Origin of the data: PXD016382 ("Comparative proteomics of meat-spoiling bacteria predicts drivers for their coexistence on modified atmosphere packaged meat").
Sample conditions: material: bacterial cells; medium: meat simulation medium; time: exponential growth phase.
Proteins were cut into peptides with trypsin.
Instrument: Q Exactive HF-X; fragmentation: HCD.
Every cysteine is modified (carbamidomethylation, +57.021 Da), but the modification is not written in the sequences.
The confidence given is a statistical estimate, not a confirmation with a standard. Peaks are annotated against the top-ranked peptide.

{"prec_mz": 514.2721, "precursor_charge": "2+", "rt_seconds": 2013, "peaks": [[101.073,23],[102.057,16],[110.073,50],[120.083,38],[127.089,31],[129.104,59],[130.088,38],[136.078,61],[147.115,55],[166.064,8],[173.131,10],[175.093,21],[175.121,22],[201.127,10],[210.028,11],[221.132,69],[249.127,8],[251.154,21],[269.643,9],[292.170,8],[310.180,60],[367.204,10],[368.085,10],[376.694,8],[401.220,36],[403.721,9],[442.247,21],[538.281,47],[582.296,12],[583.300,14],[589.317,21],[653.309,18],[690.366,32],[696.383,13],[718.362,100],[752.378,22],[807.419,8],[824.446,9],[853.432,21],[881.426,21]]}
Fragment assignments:
- 147.115: y1 +K
- 310.180: y2 +Y
- 442.247: b4
- 589.317: b5 +F
- 718.362: b6 +E
- 881.426: b7 +Y
- 129.104: y1-H2O
- 130.088: y1-NH3
- 292.170: y2-H2O
- 690.366: a6
- 853.432: a7
- 102.057: immonium E
- 120.083: immonium F
- 136.078: immonium Y
Candidate peptides:
#1 RGVEFEYK (confident, 99%)
Calculated monoisotopic mass: 1026.5134 Da
Precursor mass error: +15.8 ppm
Intensity explained: 52%
Bond coverage: 4 of 7
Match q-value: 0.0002
Source protein: DEAD-box ATP-dependent RNA helicase CshB (cshB, A0A1D2K914)
Species: Brochothrix thermosphacta
Neutral mass: 1026.530 Da
Looks chimeric with: TFLHNQGGDETVVDHPER, 4+, precursor 513.50. Ions: y1 175.121, b2 249.127, y3 401.220, y4 538.281, y5 653.309, y6 752.378